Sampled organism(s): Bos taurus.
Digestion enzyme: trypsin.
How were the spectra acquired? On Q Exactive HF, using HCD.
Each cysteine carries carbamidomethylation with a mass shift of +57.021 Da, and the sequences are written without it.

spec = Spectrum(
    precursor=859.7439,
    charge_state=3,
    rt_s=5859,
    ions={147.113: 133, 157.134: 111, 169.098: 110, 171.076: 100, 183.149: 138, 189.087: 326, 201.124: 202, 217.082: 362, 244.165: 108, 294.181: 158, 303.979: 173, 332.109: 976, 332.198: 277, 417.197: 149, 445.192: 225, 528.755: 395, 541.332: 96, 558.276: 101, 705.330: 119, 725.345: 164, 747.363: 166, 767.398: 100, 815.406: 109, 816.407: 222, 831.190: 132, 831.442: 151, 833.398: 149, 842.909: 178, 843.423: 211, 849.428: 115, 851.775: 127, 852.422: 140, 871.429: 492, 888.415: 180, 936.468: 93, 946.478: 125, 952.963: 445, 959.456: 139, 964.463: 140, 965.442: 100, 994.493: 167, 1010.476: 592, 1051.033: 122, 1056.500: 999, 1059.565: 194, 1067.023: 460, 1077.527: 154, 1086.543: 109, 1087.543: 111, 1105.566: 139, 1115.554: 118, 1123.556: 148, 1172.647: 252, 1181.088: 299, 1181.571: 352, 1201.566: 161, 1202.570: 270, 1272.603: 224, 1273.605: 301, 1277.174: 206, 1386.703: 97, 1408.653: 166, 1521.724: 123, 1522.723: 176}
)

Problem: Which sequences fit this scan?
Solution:
- SEDLLDYGPFRDIPAYSQDTFK	99%

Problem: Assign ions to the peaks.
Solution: y(1) 147.11, internal PA 169.10, a(2) 189.09, b(2) 217.08, y(2) 294.18, b(3) 332.11, a(4) 417.20, b(4) 445.19, y(9)^2+ 528.76, b(5) 558.28, y(6) 725.35, y(14)^2+ 842.91, y(15)^2+ 871.43, y(7) 888.42, y(16)^2+ 952.96, y(8) 959.46, y(17)^2+ 1010.48, y(9) 1056.50, y(18)^2+ 1067.02, y(19)^2+ 1123.56, y(20)^2+ 1181.09, b(12) 1408.65, b(13) 1521.72, b(13) isotope 1522.72

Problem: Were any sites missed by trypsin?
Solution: The count is 1, after R11.

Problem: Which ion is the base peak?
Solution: m/z 1056.500 corresponds to y(9), i.e. the last 9 residues (PAYSQDTFK), charge 1+.

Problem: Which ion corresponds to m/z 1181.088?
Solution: The ion y(20)^2+ accounts for m/z 1181.088: the last 20 residues (DLLDYGPFRDIPAYSQDTFK), charge 2+.